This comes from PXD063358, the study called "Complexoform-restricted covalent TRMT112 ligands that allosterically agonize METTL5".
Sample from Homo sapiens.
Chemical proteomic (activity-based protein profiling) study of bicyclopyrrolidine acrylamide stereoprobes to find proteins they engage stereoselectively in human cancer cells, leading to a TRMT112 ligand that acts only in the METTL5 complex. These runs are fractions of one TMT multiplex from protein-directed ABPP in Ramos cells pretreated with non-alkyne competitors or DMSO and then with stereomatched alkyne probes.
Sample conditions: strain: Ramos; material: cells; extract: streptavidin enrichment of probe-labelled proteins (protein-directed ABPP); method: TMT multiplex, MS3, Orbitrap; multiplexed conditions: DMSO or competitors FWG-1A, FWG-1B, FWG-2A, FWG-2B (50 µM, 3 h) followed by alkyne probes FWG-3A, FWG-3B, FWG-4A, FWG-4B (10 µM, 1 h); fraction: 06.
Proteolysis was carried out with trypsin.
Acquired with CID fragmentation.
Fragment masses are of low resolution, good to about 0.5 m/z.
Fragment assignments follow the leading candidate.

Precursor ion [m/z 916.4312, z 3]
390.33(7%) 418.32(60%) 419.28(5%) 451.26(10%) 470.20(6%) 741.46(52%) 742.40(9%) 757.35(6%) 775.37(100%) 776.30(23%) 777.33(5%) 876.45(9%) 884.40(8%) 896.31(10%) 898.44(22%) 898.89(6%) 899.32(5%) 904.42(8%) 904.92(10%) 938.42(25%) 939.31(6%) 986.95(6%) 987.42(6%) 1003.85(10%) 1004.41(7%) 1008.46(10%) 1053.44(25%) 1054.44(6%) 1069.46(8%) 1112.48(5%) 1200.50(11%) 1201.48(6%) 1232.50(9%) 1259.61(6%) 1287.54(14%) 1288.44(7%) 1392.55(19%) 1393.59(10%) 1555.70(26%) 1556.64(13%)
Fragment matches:
  390.33 a(1)
  418.32 b(1)
  419.28 b(1) 13C
  470.20 y(8)(2+)
  741.46 b(4)
  742.40 b(4) 13C
  757.35 y(7)-H2O
  775.37 y(7)
  776.30 y(7) 13C
  896.31 b(14)-H2O(2+)
  938.42 y(8)
  939.31 y(8) 13C
  986.95 b(15)(2+)
  1003.85 y(18)(2+)
  1053.44 y(9)
  1054.44 y(9) 13C
  1200.50 y(10)
  1201.48 y(10) 13C
  1287.54 y(11)
  1288.44 y(11) 13C
Sequence: [TMTpro]-LPPEPGLSDSYSFDYPSDM[Oxidation]GPR (strong)
Modifications: a TMTpro tag on the N-terminus and oxidation on M19 | Formula: C116[13C]7H180N26[15N]2O41S | Precursor mass error: -1.4 ppm | Bonds covered: 7 of 21 | Protein match: Isoform 2 of Ribonucleoprotein PTB-binding 1 (RAVER1, Q8IY67-2) | Residues: 574-595 | Neutral mass: 2746.272 Da | Order not fixed by the main ion series: P2-E4, P5-Y11, P16-R22